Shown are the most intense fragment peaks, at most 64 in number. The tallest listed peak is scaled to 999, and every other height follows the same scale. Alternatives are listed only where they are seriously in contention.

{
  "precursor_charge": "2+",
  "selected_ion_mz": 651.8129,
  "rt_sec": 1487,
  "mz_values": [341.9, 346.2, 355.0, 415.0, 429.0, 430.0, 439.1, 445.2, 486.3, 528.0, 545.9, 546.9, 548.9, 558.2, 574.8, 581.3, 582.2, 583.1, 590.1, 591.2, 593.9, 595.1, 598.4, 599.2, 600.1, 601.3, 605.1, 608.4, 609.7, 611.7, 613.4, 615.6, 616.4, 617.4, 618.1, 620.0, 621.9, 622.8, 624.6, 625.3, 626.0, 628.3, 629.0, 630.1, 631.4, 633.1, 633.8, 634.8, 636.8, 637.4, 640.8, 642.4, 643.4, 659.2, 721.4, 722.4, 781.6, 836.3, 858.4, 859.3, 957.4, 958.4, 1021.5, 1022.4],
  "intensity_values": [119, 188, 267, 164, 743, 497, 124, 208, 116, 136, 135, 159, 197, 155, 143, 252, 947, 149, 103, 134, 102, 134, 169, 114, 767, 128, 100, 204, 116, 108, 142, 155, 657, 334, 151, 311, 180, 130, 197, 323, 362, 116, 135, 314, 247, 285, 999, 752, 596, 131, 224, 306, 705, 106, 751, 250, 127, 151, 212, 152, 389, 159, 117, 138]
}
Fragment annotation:
* 346.2 = y3 +GNR
* 445.2 = y4 +V
* 558.2 = y5 +L
* 721.4 = y6 +Y
* 836.3 = y7 +D
* 1021.5 = y9 +GQ
* 608.4 = y10++ +H(cam)
* 582.2 = b5
* 858.4 = b7 +YL
* 957.4 = b8 +V
* 439.1 = a4
* 583.1 = b5 13C
* 722.4 = y6 13C
* 958.4 = b8 13C
Suggested sequence: SH(cam)GQDYLVGNR (tentative, 45%) / (cam)-SHGQDYLVGNR (speculative, 20%)
The doubt is over which residue is modified.

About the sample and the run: Sample conditions: material: liver. The digest was prepared with trypsin. These are CID spectra. Low-resolution MS/MS; allow 0.5 m/z on fragment masses.